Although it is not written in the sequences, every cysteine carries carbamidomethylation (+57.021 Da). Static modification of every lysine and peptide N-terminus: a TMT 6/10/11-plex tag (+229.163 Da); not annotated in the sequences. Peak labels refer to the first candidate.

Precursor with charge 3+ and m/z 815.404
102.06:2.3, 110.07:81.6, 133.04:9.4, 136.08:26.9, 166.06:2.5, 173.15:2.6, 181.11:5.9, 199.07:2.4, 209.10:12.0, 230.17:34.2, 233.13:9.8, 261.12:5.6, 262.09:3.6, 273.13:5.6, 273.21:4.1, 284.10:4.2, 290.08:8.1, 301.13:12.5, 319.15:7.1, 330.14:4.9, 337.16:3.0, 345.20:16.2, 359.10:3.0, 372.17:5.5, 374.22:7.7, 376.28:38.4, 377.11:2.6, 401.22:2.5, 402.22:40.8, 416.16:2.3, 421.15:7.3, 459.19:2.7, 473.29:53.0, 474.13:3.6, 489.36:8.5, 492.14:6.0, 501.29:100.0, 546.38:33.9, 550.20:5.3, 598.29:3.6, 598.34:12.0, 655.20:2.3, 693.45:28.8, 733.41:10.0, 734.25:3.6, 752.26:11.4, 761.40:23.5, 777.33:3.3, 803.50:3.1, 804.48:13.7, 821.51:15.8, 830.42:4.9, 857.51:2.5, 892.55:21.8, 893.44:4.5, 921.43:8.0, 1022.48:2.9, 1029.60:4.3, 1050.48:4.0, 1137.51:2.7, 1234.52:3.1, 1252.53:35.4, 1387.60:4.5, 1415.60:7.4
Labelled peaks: {"102.06": "imm E", "110.07": "imm H", "133.04": "imm C(cam)", "136.08": "imm Y", "181.11": "internal HA-CO", "209.10": "internal HA", "230.17": "tag ion", "233.13": "internal PY-CO", "261.12": "internal PY", "262.09": "internal CE-CO", "273.13": "internal YH-CO", "290.08": "internal CE", "301.13": "internal YH", "337.16": "internal HAQ", "345.20": "b1", "359.10": "internal CES-H2O", "372.17": "internal YHA", "374.22": "a2", "376.28": "y1", "377.11": "internal CES", "402.22": "b2", "416.16": "internal DYH", "421.15": "internal PYC", "473.29": "a3", "489.36": "y2", "492.14": "internal CESD", "501.29": "b3", "546.38": "y3", "550.20": "internal PYCE", "598.34": "b4", "693.45": "y4", "733.41": "a5", "752.26": "internal PYCESD", "761.40": "b5", "804.48": "y5-NH3", "821.51": "y5", "892.55": "y6", "893.44": "a6", "921.43": "b6", "1022.48": "a7", "1029.60": "y7", "1050.48": "b7", "1137.51": "b8", "1234.52": "b9-H2O", "1252.53": "b9", "1387.60": "a10", "1415.60": "b10"}
Best hit: DGVPYCESDYHAQFGIK
Estimated probability: 0.99
Explained intensity: 93% | Bond coverage: 16 of 16 | Stretches of unproven order: none

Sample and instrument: Species: Homo sapiens. Secretomes dried, processed by SP3, digested with trypsin/LysC, TMT-labelled, pooled, high-pH reversed-phase fractionated into 8 fractions; nanoLC C18 50 cm, DDA on Q Exactive Plus or Orbitrap Fusion Lumos. The sample: material: secretome (cell culture supernatant). Cleaved with trypsin.